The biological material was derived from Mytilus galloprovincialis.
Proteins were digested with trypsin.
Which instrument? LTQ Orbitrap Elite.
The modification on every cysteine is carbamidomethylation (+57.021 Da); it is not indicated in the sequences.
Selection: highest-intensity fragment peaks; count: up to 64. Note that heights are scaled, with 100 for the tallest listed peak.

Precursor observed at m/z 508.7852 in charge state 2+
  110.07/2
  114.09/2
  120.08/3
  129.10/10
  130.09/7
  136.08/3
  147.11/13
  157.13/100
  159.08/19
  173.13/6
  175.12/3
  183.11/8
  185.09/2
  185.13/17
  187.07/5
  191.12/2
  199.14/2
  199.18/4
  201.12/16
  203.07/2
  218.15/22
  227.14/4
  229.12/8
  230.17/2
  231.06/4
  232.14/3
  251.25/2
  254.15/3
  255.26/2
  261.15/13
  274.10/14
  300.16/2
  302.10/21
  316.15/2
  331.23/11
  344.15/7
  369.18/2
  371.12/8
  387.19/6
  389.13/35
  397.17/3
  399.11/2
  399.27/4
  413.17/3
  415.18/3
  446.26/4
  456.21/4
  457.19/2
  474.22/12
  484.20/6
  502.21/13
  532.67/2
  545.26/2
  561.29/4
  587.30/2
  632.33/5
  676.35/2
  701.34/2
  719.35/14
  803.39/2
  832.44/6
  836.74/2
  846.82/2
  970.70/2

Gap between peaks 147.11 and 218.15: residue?
The difference is 71.04, which corresponds to alanine (A), residue mass 71.04.

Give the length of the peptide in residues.
10 amino acid residues.

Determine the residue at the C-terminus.
That is lysine (K).

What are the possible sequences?
AIISADDLAK [99%]

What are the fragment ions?
147.11 → y1
218.15 → y2
331.23 → y3
446.26 → y4
561.29 → y5
632.33 → y6
719.35 → y7
832.44 → y8
185.13 → b2
129.10 → y1-H2O
130.09 → y1-NH3
201.12 → y2-NH3
701.34 → y7-H2O
157.13 → a2
159.08 → int(SA)
187.07 → int(AD)
203.07 → int(DD-CO)
229.12 → int(DL)
231.06 → int(DD)
274.10 → int(SAD)
300.16 → int(DLA)
302.10 → int(ADD)
344.15 → int(DDL)
387.19 → int(ISAD)
389.13 → int(SADD)
415.18 → int(ADDL)

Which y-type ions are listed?
y1, y2, y3, y4, y5, y6, y7 and y8.

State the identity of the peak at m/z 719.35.
The ion y7 accounts for m/z 719.35: the last 7 residues (SADDLAK), charge 1+.

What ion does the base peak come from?
m/z 157.13 represents a2, namely the first 2 residues (AI), charge 1+, minus CO.

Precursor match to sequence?
The calculated m/z is 508.7848, so the error is +0.9 ppm.